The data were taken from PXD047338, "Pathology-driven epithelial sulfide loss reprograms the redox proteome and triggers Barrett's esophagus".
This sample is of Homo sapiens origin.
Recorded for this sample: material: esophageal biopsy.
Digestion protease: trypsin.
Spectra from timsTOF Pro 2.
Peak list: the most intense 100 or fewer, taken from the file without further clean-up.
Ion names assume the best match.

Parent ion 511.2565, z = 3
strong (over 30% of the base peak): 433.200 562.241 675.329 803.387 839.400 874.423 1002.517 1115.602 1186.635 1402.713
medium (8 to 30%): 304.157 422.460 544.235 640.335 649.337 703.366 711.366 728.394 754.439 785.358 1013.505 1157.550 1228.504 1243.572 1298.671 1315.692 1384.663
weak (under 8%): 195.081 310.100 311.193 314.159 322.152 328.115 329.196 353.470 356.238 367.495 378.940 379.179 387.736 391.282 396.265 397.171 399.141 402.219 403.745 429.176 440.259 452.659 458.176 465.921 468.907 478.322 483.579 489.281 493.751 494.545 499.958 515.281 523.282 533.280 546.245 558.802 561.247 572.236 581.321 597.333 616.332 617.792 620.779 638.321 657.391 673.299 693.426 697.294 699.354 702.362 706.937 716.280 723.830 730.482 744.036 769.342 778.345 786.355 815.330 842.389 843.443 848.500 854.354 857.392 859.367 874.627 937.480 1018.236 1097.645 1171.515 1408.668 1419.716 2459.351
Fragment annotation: y2 = 304.157, y3 = 433.200, y4 = 562.241, y5 = 675.329, y6 = 803.387, y7 = 874.423, y8 = 1002.517, y9 = 1115.602, y10 = 1186.635, y12 = 1402.713, y4-18 = 544.235, y7-17 = 857.392, y11-18^2 = 649.337, b3-18 = 328.115, b7-18 = 711.366
Interpretation: ESEALKAQLEEER (confident)
Formula: C63H106N18O26 | Calculated mass: 1530.7526 Da | Error: -3.2 ppm | Intensity explained: 50% | Backbone bonds with an ion: 10 of 12 | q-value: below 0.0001 | From protein: Envoplakin (EVPL, Q92817) | Protein positions: 913-925 | Species: Homo sapiens